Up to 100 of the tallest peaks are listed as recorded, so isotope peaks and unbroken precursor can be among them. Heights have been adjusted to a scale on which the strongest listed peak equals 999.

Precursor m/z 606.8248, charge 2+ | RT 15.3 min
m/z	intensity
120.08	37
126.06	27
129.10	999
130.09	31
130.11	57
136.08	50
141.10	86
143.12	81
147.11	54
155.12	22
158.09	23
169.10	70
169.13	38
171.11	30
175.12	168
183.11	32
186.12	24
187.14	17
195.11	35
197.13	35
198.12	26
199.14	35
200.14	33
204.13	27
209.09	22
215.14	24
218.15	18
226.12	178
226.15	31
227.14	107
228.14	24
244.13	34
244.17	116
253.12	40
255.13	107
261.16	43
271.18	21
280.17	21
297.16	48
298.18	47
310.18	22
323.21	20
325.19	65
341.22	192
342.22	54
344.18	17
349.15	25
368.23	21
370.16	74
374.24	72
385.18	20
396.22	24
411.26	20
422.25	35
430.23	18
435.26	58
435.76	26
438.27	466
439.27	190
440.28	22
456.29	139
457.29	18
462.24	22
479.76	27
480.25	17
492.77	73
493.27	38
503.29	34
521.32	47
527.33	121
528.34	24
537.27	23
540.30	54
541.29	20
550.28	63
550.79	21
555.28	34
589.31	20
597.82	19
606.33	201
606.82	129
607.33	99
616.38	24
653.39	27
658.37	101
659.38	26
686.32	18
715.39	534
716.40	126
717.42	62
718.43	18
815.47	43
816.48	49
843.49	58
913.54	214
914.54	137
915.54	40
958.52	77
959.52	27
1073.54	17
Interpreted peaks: 175.12 y1 +R | 456.29 y4 +PAL | 527.33 y5 +A | 658.37 y6 +M | 715.39 y7 +G | 843.49 y8 +K | 422.25 y8²⁺ | 958.52 y9 +D | 479.76 y9²⁺ | 1073.54 y10 +D | 255.13 b2 +(+26.02)-ID | 370.16 b3 +D | 555.28 b5 +KG | 686.32 b6 +M | 158.09 y1-NH3 | 271.18 y2-NH3 | 480.25 b4-H2O | 227.14 a2 | 597.82 prec-H2O²⁺ | 606.82 prec²⁺ | 457.29 y4+i | 528.34 y5+i | 607.33 prec²⁺+i | 659.38 y6+i | 716.40 y7+i | 959.52 y9+i
Candidate peptides:
1. (+26.02)-IDDKGMAPALR - 80%
Measured neutral mass: 1211.635 Da

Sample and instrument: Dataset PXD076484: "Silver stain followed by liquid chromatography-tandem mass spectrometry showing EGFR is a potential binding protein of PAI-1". The sample originates from Homo sapiens. Digestion enzyme: trypsin. Instrument = Q Exactive Plus; fragmentation = HCD.